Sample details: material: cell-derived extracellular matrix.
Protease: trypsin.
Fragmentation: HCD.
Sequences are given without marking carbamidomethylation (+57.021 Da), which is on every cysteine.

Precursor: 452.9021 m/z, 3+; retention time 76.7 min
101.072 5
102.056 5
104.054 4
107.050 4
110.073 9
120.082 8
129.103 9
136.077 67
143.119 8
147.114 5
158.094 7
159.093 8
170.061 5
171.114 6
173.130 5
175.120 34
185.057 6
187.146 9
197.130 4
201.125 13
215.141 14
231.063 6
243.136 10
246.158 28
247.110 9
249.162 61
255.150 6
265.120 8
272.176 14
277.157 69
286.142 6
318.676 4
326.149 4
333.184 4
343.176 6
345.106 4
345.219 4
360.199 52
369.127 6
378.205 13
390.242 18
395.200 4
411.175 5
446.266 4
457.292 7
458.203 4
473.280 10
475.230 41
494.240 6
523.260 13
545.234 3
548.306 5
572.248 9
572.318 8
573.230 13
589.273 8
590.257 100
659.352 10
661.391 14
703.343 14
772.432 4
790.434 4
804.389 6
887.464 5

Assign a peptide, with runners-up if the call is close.
IYLYTLN(+0.98)DNAR
Reliability: 99%

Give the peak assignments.
y5: 590.257
b2: 277.157
imm Y: 136.077
a2: 249.162
y3: 360.199
y4: 475.230
y1: 175.120
y2: 246.158
b3: 390.242
y6: 703.343
int TL: 215.141
y5-17: 573.230
int LYT: 378.205
int TL-28: 187.146
y5-18: 572.248
int YT-18: 247.110
int YT: 265.120
y1-17: 158.094
y3-17: 343.176
int N(+0.98)D: 231.063
y7: 804.389
int TL-18: 197.130
int N(+0.98)DN: 345.106
y4-17: 458.203

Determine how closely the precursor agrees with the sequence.
The calculated m/z comes out at 452.8980, for an error of +9.1 ppm.